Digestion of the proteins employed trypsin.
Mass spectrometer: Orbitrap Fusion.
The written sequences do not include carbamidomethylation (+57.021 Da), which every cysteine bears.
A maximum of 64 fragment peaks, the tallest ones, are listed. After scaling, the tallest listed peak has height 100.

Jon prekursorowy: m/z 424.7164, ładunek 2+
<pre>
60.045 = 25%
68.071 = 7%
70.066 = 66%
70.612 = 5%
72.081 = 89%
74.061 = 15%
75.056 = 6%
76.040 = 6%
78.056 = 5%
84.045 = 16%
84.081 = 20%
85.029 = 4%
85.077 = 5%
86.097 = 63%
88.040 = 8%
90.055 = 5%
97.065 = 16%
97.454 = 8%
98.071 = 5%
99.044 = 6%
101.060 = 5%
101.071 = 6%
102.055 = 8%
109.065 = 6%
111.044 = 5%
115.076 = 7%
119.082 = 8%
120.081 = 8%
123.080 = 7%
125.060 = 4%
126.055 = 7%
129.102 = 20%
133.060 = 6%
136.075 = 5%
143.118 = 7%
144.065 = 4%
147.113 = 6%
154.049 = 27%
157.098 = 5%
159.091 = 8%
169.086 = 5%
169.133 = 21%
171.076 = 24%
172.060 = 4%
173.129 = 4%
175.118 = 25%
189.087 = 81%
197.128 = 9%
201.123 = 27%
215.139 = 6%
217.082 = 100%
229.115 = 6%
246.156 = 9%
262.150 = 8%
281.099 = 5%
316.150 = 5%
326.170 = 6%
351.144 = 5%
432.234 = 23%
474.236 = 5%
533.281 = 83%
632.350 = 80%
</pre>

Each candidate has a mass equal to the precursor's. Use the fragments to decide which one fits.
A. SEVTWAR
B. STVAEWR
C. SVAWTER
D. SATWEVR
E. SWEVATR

A, i.e. SEVTWAR.

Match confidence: secure
Ion assignments: 60.045 is a1 | 72.081 is V immonium | 74.061 is T immonium | 84.045 is E-H2O immonium | 102.055 is E immonium | 159.091 is W immonium | 173.129 is int. VT-CO | 175.118 is y1 | 189.087 is a2 | 201.123 is int. VT | 217.082 is b2 | 246.156 is y2 | 316.150 is b3 | 432.234 is y3 | 533.281 is y4 | 632.350 is y5